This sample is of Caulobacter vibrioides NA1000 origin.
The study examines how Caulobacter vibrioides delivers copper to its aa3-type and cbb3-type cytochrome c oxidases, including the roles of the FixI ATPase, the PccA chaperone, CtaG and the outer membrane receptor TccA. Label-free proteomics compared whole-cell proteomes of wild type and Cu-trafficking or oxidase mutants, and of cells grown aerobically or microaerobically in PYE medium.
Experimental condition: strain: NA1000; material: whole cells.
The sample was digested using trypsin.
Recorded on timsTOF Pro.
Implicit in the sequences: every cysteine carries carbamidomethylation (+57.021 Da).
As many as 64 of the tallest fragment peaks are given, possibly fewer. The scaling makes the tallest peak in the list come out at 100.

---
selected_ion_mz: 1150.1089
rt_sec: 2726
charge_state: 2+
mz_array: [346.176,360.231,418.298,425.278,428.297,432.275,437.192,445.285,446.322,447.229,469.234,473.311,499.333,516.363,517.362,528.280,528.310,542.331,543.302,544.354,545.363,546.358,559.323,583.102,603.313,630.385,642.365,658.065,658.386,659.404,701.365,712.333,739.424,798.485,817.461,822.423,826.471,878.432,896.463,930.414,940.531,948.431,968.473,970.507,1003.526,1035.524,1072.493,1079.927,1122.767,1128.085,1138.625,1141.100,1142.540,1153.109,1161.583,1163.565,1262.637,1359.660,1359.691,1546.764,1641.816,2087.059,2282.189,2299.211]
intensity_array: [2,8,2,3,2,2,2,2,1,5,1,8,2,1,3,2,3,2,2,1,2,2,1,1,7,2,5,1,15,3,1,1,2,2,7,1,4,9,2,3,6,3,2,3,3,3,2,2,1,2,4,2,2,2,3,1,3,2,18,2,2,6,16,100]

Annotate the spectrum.
y5: 603.313
y8: 1003.526
y10: 1161.583
y11: 1262.637
y12: 1359.691
y15: 1641.816
y16 2+: 878.432
y18 2+: 970.507
y19: 2087.059
b3: 360.231
b4: 473.311
b5: 544.354
b6: 658.386
b8: 826.471
b9: 940.531
b11: 1138.625
y4-H2O: 528.280
y19-NH3 2+: 1035.524
a8: 798.485
precursor-H2O 2+: 1141.100
precursor: 2299.211

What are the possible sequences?
LVFIANPANPTGTWLTGEEIR
Reliability: very high
Could also be: none found

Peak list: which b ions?
b3, b4, b5, b6, b8, b9 and b11.

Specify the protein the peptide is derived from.
Histidinol-phosphate aminotransferase 1 (hisC1, Q9A671), residues 148 to 168.

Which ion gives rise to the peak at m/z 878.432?
The peak at m/z 878.432 comes from y16 2+, that is, the last 16 residues (NPANPTGTWLTGEEIR), charge 2+.